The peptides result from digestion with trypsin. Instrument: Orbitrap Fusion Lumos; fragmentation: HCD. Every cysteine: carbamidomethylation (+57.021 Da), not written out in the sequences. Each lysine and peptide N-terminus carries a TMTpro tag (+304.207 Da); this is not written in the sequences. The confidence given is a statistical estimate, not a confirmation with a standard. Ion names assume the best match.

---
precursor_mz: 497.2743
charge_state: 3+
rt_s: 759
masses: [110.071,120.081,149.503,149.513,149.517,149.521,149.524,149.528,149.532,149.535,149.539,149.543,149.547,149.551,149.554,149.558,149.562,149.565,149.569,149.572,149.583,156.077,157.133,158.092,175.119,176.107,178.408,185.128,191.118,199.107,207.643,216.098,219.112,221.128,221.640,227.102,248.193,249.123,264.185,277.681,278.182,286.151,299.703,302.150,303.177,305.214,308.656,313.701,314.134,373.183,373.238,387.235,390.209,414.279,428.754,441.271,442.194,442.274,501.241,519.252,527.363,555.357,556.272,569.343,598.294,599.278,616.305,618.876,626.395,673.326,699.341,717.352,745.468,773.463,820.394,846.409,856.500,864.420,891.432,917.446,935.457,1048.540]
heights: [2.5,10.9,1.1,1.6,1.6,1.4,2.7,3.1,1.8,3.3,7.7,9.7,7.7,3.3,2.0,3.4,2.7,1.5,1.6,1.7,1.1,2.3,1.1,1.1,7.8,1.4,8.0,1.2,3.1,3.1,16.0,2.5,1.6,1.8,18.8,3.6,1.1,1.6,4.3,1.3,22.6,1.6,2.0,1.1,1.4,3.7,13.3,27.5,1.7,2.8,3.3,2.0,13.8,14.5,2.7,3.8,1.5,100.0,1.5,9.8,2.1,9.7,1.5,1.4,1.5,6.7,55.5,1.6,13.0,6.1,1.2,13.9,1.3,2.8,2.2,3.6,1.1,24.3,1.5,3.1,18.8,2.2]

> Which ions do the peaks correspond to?
175.119: y1+ +R | 303.177: y2+ +Q | 390.209: y3+ +S | 519.252: y4+ +E | 616.305: y5+ +P | 308.656: y5++ | 717.352: y6+ +T | 864.420: y7+ +F | 935.457: y8+ +A | 1048.540: y9+ +I | 442.274: b1+ +H | 221.640: b1++ | 555.357: b2+ +I | 278.182: b2++ | 626.395: b3+ +A | 313.701: b3++ | 773.463: b4+ +F | 387.235: b4++ | 158.092: y1-NH3+ | 286.151: y2-NH3+ | 373.183: y3-NH3+ | 501.241: y4-H2O+ | 598.294: y5-H2O+ | 599.278: y5-NH3+ | 699.341: y6-H2O+ | 846.409: y7-H2O+ | 917.446: y8-H2O+ | 856.500: b5-H2O+ | 428.754: b5-H2O++ | 414.279: a1+ | 527.363: a2+ | 745.468: a4+ | 157.133: internal IA-CO | 185.128: internal IA | 191.118: internal AF-CO | 199.107: internal TP | 216.098: internal SQ | 219.112: internal AF | 221.128: internal FT-CO | 227.102: internal PE | 249.123: internal FT | 314.134: internal PES | 442.194: internal PESQ | 110.071: Imm-H | 120.081: Imm-F | 305.214: cleaved tag

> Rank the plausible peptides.
HIAFTPESQR (99%)

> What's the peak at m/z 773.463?
m/z 773.463, ion b4+, the first 4 residues (HIAF), charge 1+.

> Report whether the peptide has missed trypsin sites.
Zero.